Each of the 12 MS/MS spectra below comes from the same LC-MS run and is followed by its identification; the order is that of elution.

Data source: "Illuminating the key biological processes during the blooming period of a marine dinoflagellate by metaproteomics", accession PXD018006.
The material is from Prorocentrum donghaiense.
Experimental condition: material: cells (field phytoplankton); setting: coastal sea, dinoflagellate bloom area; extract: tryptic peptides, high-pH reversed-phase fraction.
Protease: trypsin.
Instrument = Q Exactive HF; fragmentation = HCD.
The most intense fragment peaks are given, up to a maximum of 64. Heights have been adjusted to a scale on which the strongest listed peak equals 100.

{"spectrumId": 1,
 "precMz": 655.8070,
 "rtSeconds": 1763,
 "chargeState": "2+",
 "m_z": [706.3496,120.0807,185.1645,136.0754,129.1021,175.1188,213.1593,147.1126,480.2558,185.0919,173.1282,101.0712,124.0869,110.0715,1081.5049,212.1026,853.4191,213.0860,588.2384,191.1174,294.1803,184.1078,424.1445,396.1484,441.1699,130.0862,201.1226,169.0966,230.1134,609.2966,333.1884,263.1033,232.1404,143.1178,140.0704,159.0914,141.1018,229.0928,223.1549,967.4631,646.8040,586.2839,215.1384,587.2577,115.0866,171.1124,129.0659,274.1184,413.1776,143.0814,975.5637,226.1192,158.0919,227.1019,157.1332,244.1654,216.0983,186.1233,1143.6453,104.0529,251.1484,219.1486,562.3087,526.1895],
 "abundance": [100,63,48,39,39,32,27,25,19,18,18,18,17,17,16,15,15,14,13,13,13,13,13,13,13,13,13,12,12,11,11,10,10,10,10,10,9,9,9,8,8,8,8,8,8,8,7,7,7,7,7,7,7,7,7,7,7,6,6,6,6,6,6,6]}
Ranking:
1) QTNNFPEFTGR, 99%
Annotation: {"a1": 101.0712, "imm(F)": 120.0807, "y1-NH3": 158.0919, "y1": 175.1188, "b2-H2O": 212.1026, "b2-NH3": 213.0860, "internal-TN": 216.0983, "internal-PE": 227.1019, "internal-NN": 229.0928, "b2": 230.1134, "y2": 232.1404, "y3": 333.1884, "b4-NH3": 441.1699, "y4": 480.2558, "b5-H2O": 587.2577, "b5-NH3": 588.2384, "y5": 609.2966, "p-H2O 2+": 646.8040, "y6": 706.3496, "y7": 853.4191, "y8": 967.4631, "y9": 1081.5049}

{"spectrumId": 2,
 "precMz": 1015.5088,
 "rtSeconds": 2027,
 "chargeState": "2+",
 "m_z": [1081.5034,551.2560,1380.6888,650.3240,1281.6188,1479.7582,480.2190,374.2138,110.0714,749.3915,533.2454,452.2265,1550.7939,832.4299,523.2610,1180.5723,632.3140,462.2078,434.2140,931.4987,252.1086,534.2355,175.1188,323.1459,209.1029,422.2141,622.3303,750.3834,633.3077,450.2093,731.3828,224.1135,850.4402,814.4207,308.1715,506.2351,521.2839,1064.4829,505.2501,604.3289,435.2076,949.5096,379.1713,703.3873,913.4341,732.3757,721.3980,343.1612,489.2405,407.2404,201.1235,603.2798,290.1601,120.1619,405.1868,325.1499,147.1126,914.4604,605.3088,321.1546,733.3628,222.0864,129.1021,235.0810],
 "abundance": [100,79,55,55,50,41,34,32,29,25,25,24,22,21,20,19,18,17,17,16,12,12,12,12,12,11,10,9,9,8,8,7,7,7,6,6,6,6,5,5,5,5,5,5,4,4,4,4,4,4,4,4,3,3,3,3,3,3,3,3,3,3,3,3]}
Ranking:
1) EVNHAVVTVPAYFNDAQR, 99%
Annotation: {"imm(H)": 110.0714, "y1": 175.1188, "a2": 201.1235, "internal-HA": 209.1029, "internal-NH-CO": 224.1135, "internal-NH": 252.1086, "internal-HAV": 308.1715, "internal-NHA": 323.1459, "b3-H2O": 325.1499, "b3": 343.1612, "y3": 374.2138, "internal-HAVV": 407.2404, "internal-VNHA": 422.2141, "a4": 452.2265, "b4-H2O": 462.2078, "b4": 480.2190, "y4": 489.2405, "a5": 523.2610, "b5-H2O": 533.2454, "b5": 551.2560, "y5": 603.2798, "a6": 622.3303, "b6-H2O": 632.3140, "b6": 650.3240, "a7": 721.3980, "b7-H2O": 731.3828, "b7": 749.3915, "b8-H2O": 832.4299, "b8": 850.4402, "b9-H2O": 931.4987, "b9": 949.5096, "y9-NH3": 1064.4829, "y9": 1081.5034, "y10": 1180.5723, "y11": 1281.6188, "y12": 1380.6888, "y13": 1479.7582, "y14": 1550.7939}

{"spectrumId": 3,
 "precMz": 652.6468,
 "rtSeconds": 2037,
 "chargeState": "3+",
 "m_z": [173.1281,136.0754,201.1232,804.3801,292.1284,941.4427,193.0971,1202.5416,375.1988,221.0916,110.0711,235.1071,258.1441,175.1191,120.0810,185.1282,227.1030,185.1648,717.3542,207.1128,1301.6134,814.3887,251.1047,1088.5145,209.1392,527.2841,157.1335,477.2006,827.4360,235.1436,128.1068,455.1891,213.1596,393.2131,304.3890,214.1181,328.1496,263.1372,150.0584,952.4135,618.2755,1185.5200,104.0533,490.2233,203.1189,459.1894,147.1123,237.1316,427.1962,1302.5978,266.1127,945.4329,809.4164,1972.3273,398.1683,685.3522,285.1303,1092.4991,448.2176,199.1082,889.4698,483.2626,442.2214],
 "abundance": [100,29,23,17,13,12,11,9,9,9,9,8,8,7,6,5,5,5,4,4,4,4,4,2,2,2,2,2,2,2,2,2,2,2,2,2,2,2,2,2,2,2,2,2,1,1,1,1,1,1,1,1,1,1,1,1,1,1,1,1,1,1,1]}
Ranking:
1) SLGYAYVNFHSVQDAER, 99%
Annotation: {"imm(H)": 110.0711, "imm(F)": 120.0810, "imm(Y)": 136.0754, "a2": 173.1281, "y1": 175.1191, "internal-GY-CO": 193.0971, "b2": 201.1232, "internal-YA-CO": 207.1128, "internal-VN": 214.1181, "internal-GY": 221.0916, "internal-YA": 235.1071, "internal-YV-CO": 235.1436, "b3": 258.1441, "internal-YV": 263.1372, "internal-GYA": 292.1284, "y3": 375.1988, "internal-YAY": 398.1683, "internal-AYVN": 448.2176, "internal-GYAY": 455.1891, "y4": 490.2233, "y5": 618.2755, "y6": 717.3542, "y7": 804.3801, "y8": 941.4427, "y9": 1088.5145, "y10-NH3": 1185.5200, "y10": 1202.5416, "y11": 1301.6134}

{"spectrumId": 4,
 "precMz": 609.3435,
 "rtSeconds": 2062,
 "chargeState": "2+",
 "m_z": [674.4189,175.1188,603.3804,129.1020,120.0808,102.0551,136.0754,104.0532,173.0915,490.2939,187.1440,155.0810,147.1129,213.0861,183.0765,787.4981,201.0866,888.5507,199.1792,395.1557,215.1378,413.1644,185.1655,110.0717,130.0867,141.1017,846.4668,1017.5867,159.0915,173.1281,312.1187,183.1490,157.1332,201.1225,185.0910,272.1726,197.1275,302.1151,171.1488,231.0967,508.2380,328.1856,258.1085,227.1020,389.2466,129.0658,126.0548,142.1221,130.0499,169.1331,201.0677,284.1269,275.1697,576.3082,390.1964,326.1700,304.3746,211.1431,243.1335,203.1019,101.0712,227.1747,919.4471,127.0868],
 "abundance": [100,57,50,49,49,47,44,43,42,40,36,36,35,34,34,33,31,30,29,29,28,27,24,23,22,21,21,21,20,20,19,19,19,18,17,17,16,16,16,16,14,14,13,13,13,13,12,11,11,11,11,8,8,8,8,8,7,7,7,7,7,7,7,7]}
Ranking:
1) EAETLALTTLR, 90%
Annotation: {"a1": 102.0551, "a2": 173.0915, "y1": 175.1188, "b2-H2O": 183.0765, "b2": 201.0866, "b3-H2O": 312.1187, "y3": 389.2466, "b4-H2O": 413.1644, "y4": 490.2939, "y5": 603.3804, "y6": 674.4189, "y7": 787.4981, "y8": 888.5507, "y9": 1017.5867}

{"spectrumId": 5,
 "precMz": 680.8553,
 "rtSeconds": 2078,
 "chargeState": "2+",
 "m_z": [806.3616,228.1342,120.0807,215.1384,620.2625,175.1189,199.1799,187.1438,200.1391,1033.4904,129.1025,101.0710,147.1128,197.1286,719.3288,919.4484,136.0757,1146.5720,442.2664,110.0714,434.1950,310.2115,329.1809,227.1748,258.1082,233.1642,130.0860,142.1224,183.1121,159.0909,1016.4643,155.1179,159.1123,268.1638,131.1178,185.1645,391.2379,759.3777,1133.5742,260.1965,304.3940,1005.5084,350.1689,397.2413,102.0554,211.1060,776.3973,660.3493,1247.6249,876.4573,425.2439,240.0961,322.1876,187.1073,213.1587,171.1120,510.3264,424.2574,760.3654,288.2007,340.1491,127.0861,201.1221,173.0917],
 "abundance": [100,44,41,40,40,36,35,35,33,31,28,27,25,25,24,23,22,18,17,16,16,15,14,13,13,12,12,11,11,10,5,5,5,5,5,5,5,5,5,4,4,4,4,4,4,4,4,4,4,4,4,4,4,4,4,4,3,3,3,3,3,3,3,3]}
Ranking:
1) LTLNISVGESGDR, 99%
Annotation: {"imm(E)": 102.0554, "internal-SV-CO": 159.1123, "y1": 175.1189, "internal-IS-H2O": 183.1121, "internal-SV": 187.1073, "a2": 187.1438, "b2-H2O": 197.1286, "internal-LN-CO": 200.1391, "internal-IS": 201.1221, "b2": 215.1384, "internal-LN": 228.1342, "b3-H2O": 310.2115, "internal-TLN": 329.1809, "b4-H2O": 424.2574, "b4-NH3": 425.2439, "y4": 434.1950, "b4": 442.2664, "y6": 620.2625, "y7": 719.3288, "y8": 806.3616, "y9": 919.4484, "y10-NH3": 1016.4643, "y10": 1033.4904, "y11": 1146.5720, "y12": 1247.6249}

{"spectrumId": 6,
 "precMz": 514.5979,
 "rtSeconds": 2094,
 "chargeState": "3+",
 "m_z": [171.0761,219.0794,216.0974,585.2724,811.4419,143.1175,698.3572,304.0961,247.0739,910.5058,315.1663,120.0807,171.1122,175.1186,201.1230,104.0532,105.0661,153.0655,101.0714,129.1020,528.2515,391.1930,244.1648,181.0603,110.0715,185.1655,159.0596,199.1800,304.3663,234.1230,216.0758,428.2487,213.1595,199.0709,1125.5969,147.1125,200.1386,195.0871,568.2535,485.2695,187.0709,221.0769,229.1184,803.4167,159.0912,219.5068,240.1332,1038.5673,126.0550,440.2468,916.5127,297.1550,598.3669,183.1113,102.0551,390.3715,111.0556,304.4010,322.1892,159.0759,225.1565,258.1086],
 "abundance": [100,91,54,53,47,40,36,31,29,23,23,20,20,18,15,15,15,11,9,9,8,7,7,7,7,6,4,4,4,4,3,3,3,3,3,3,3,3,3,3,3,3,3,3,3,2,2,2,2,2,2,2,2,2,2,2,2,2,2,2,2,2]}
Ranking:
1) DMGISQVLIGHSER, 99%
Annotation: {"imm(Q)": 101.0714, "imm(E)": 102.0551, "imm(M)": 104.0532, "imm(H)": 110.0715, "internal-GI-CO": 143.1175, "internal-GI": 171.1122, "y1": 175.1186, "internal-IS-H2O": 183.1113, "internal-VL-CO": 185.1655, "internal-GH": 195.0871, "internal-IS": 201.1230, "internal-VL": 213.1595, "internal-SQ": 216.0974, "a2": 219.0794, "b2": 247.0739, "internal-SQV-H2O": 297.1550, "b3": 304.0961, "internal-SQV": 315.1663, "y3": 391.1930, "internal-ISQV": 428.2487, "y4": 528.2515, "y5": 585.2724, "y6": 698.3572, "y7": 811.4419, "y8": 910.5058, "y9": 1038.5673, "y10": 1125.5969}

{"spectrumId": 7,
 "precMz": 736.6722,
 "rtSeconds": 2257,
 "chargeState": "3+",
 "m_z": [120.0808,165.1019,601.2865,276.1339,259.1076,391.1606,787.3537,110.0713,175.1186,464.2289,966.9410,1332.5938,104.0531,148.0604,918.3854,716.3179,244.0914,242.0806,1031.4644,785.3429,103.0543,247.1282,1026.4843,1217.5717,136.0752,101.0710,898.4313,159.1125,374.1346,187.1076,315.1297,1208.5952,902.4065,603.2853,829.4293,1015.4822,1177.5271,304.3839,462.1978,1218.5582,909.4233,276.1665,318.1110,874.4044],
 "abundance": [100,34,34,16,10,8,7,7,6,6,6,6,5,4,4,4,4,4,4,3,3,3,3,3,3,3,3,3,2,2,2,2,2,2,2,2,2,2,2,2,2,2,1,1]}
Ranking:
1) FQDAMADRLQLMADHGMTR at M+1, 90%
Annotation: {"imm(Q)": 101.0710, "imm(M)": 104.0531, "imm(H)": 110.0713, "imm(F)": 120.0808, "y1": 175.1186, "internal-QD": 244.0914, "b2-NH3": 259.1076, "b2": 276.1339, "y2": 276.1665, "internal-QDA": 315.1297, "internal-DAM": 318.1110, "b3-NH3": 374.1346, "b3": 391.1606, "b4": 462.1978, "y4": 464.2289, "y5": 601.2865, "y6": 716.3179, "y7": 787.3537, "y8": 918.3854}

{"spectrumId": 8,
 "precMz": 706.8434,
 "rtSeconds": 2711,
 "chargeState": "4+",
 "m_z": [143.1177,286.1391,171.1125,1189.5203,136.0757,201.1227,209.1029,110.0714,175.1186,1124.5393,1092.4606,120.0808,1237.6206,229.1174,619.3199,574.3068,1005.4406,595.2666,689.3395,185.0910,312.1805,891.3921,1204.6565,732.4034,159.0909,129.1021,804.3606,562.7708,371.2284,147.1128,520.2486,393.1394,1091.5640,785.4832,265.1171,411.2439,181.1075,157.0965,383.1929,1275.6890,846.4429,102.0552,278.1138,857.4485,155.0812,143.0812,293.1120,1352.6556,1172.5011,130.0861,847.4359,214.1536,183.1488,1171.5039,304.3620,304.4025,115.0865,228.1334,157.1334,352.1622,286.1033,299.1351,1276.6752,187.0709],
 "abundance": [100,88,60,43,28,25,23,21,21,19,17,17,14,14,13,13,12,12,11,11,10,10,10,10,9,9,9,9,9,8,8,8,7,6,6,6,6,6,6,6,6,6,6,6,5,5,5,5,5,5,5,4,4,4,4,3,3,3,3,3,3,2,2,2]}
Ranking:
1) GLDLPGIDHVINYDLPSNSDDYVHR, 99%
Annotation: {"imm(H)": 110.0714, "imm(Y)": 136.0757, "a2": 143.1177, "internal-PG": 155.0812, "internal-PS-CO": 157.0965, "b2": 171.1125, "y1": 175.1186, "internal-PS": 185.0910, "internal-LD-CO": 201.1227, "internal-IN": 228.1334, "internal-LD": 229.1174, "internal-NY": 278.1138, "b3": 286.1391, "internal-PSN": 299.1351, "y2": 312.1805, "internal-DHV": 352.1622, "internal-DLPG": 383.1929, "internal-NYD": 393.1394, "y3": 411.2439, "internal-PGIDH": 520.2486, "y4": 574.3068, "y10 2+": 595.2666, "internal-PGIDHV": 619.3199, "y5": 689.3395, "y6": 804.3606, "y7": 891.3921, "y8": 1005.4406, "y9": 1092.4606, "y10-H2O": 1171.5039, "y10-NH3": 1172.5011, "y10": 1189.5203}

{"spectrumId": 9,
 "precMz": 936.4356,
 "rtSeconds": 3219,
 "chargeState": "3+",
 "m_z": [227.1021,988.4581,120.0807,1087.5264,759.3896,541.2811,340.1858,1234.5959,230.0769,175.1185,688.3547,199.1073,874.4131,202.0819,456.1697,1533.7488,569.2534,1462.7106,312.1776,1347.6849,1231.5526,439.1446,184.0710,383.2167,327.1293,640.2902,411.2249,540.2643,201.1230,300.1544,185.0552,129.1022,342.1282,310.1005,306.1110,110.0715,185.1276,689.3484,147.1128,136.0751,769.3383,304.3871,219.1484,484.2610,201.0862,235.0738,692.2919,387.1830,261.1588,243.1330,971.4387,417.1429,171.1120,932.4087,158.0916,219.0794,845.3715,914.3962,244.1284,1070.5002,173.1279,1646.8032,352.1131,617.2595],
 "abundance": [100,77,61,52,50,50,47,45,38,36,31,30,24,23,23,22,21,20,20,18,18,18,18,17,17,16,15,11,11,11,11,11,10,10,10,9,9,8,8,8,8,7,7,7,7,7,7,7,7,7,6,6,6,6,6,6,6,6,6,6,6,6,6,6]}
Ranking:
1) NDPELAESM(ox)ASLADLFVNDAFGTAHR, 99%
Annotation: {"imm(H)": 110.0715, "imm(F)": 120.0807, "y1-NH3": 158.0916, "internal-SL-CO": 173.1279, "y1": 175.1185, "internal-LA": 185.1276, "internal-PE-CO": 199.1073, "internal-AE": 201.0862, "internal-SL": 201.1230, "a2": 202.0819, "internal-M(ox)A": 219.0794, "internal-PE": 227.1021, "b2": 230.0769, "internal-SM(ox)": 235.0738, "internal-EL": 243.1330, "internal-LF": 261.1588, "internal-LAD": 300.1544, "internal-SM(ox)A": 306.1110, "b3-NH3": 310.1005, "y2": 312.1776, "b3": 327.1293, "internal-PEL": 340.1858, "internal-DPE": 342.1282, "y3": 383.2167, "internal-PELA": 411.2249, "b4-NH3": 439.1446, "b4": 456.1697, "y4": 484.2610, "internal-PELAE": 540.2643, "y5": 541.2811, "b5": 569.2534, "b6": 640.2902, "y6": 688.3547, "y7": 759.3896, "b7": 769.3383, "y8": 874.4131, "y9-NH3": 971.4387, "y9": 988.4581, "y10-NH3": 1070.5002, "y10": 1087.5264, "y11": 1234.5959, "y12": 1347.6849, "y13": 1462.7106, "y14": 1533.7488, "y15": 1646.8032}

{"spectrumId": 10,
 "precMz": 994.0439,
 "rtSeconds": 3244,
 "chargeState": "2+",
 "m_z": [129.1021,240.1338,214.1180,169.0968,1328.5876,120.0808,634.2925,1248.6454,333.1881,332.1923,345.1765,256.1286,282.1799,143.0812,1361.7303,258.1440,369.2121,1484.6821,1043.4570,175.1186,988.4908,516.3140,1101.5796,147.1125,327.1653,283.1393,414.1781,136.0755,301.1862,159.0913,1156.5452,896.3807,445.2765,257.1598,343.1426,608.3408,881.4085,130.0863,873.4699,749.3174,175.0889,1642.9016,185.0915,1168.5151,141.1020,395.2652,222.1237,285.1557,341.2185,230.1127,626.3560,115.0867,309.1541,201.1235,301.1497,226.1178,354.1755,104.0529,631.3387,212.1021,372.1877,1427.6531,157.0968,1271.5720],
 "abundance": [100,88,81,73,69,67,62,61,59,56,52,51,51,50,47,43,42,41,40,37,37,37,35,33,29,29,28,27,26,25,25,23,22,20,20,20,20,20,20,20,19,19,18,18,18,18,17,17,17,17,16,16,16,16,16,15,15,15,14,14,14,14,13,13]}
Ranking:
1) EKSPAIIFIDELDAIGQK, 99%
Annotation: {"imm(F)": 120.0808, "y1-H2O": 129.1021, "y1-NH3": 130.0863, "y1": 147.1125, "b2-H2O": 240.1338, "internal-SPA": 256.1286, "y2-H2O": 257.1598, "b2": 258.1440, "internal-PAI": 282.1799, "b3-H2O": 327.1653, "y3": 332.1923, "b3": 345.1765, "internal-SPAI": 369.2121, "internal-PAII": 395.2652, "y4": 445.2765, "y5": 516.3140, "b6-H2O": 608.3408, "b6": 626.3560, "y6": 631.3387, "y8": 873.4699, "y9": 988.4908, "y10": 1101.5796, "y11": 1248.6454, "y12": 1361.7303, "y15": 1642.9016}

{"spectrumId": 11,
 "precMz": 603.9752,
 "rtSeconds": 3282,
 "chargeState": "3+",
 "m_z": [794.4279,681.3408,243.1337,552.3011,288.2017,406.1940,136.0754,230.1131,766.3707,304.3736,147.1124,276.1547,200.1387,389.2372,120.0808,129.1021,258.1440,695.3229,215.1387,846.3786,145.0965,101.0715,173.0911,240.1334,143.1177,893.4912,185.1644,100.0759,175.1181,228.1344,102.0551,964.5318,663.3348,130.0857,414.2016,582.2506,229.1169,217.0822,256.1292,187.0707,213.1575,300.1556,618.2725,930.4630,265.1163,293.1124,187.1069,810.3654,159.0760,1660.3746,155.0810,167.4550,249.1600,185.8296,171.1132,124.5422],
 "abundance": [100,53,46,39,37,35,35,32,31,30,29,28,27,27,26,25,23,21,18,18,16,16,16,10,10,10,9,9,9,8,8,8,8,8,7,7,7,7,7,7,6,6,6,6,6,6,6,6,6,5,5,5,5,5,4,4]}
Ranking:
1) ATTQSELDAVLEYLEK, 99%
Annotation: {"imm(Q)": 101.0715, "imm(E)": 102.0551, "y1-H2O": 129.1021, "y1-NH3": 130.0857, "imm(Y)": 136.0754, "internal-AV-CO": 143.1177, "a2": 145.0965, "y1": 147.1124, "b2-H2O": 155.0810, "internal-DA-CO": 159.0760, "internal-AV": 171.1132, "b2": 173.0911, "internal-VL-CO": 185.1644, "internal-DA": 187.0707, "internal-VL": 213.1575, "internal-EL-CO": 215.1387, "internal-SE": 217.0822, "internal-LD": 229.1169, "internal-TQ": 230.1131, "internal-EL": 243.1337, "b3-H2O": 256.1292, "y2-H2O": 258.1440, "internal-EY-CO": 265.1163, "y2": 276.1547, "internal-EY": 293.1124, "internal-LDA": 300.1556, "y3": 389.2372, "internal-LEY": 406.1940, "y4": 552.3011, "b6": 618.2725, "y5-H2O": 663.3348, "y5": 681.3408, "y6": 794.4279, "b8": 846.3786, "y7": 893.4912, "y8": 964.5318}

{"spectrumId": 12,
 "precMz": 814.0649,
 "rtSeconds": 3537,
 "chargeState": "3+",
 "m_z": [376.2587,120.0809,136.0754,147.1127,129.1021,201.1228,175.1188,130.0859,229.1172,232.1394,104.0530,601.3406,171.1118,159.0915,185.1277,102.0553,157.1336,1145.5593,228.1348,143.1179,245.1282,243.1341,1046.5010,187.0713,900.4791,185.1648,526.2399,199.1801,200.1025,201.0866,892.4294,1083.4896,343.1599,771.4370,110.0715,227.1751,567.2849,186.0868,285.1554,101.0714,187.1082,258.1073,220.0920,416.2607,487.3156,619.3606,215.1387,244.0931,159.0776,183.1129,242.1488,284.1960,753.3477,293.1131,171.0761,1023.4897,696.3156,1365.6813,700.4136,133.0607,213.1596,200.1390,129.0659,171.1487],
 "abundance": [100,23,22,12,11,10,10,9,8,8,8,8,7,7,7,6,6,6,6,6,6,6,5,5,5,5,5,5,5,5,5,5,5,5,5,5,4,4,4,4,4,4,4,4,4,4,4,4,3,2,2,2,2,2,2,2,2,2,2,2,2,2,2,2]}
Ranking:
1) ILGFDEYMNLVVDDAEEIQVK, 90%
Annotation: {"imm(Q)": 101.0714, "imm(E)": 102.0553, "imm(M)": 104.0530, "imm(F)": 120.0809, "y1-H2O": 129.1021, "y1-NH3": 130.0859, "imm(Y)": 136.0754, "y1": 147.1127, "a2": 199.1801, "b2": 227.1751, "b3": 284.1960, "y4": 487.3156, "y9": 1046.5010, "b9": 1083.4896, "y10": 1145.5593}